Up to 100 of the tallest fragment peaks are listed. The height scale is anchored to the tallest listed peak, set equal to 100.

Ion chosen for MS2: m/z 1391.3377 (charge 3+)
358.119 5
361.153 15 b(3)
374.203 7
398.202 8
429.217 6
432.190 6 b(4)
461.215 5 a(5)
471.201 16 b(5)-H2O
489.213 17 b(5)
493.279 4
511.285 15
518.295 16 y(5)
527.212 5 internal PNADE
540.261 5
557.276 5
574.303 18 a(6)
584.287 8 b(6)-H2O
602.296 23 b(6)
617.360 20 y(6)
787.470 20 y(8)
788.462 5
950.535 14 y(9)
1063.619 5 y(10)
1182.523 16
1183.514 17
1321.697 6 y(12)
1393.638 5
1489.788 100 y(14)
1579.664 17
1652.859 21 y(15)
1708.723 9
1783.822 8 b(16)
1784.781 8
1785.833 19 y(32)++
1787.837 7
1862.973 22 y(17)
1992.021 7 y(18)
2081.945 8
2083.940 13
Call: SC(cam)IAGLPPVEEHMTFNPNADEPLYPAEEIYGIVGSNLK (90%)
PTMs: carbamidomethylation on C2 | Mass error: -0.1 ppm | Backbone bonds with an ion: 15 of 37 | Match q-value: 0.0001 | Protein: Probable methylcrotonoyl-CoA carboxylase beta chain, mitochondrial (mccc-2, P34385) | Organism: Caenorhabditis elegans | Precursor neutral mass: 4170.991 Da | Residues the ladder does not order: S1-I3, P7-N16, P17-D20, P22-L23, P25-A26, G31-I32, G34-K38

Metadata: Sample: Caenorhabditis elegans. Experimental condition: material: whole animals, neuronal proteins labelled by TurboID; genotype: pkc-1(nj3) loss of function; pan-neuronal TurboID; time: young adult; extract: streptavidin-enriched proteins, total peptides. enzyme=trypsin. The spectra come from Q Exactive HF, and fragmentation was by HCD.